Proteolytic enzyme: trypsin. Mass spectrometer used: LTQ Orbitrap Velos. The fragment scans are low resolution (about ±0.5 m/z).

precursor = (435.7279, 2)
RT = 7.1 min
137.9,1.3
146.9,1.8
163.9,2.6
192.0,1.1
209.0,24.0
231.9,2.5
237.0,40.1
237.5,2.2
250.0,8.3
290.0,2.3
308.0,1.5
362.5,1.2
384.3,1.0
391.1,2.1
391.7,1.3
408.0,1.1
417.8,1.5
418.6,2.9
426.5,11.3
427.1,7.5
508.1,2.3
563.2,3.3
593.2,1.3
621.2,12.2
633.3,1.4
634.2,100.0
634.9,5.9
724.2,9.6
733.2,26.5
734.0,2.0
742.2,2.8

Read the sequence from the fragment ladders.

The precursor at m/z 435.7279, charge 2+, has a neutral mass of 869.441 Da.

y series, read from the C-terminus, starting from water plus a proton (19.018):
y1 146.9: +127.9 = K/Q
y2 250.0: +103.1 = C
y? 563.2: +313.2 = a gap, not read here
y? 634.2: +71.0 = A
y? 733.2: +99.0 = V
Beyond the last y ion, up to the whole peptide (MH+): 137.2 = H

We read the b series from the N-terminus, starting from a proton (1.007):
b2 237.0: +236.0 = possibly H + V (order not shown)
b3 308.0: +71.0 = A
b5 508.1: +200.1 = possibly A + E, or C + P, or L/I + S, or T + V (order not shown)
b6 621.2: +113.1 = L/I
b7 724.2: +103.0 = C
The last b ion falls 128.2 short of MH+ minus water, which corresponds to K/Q

Combined: HVA[gap 200.1]LC(K/Q). These steps give only the mass of each gap. L = Leu or Ile.

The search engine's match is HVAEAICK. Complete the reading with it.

200.1 Da is EA, whose residues add up to 200.080.
Calculated mass 869.443 Da; observed 869.441 Da.

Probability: 99%
What each peak is:
y1+ 146.9
y2+ 250.0
y5+ 563.2
y6+ 634.2
y7+ 733.2
b2+ 237.0
b3+ 308.0
b5+ 508.1
b6+ 621.2
b7+ 724.2
y2-H2O+ 231.9
b3-H2O+ 290.0
a2+ 209.0
p-H2O++ 426.5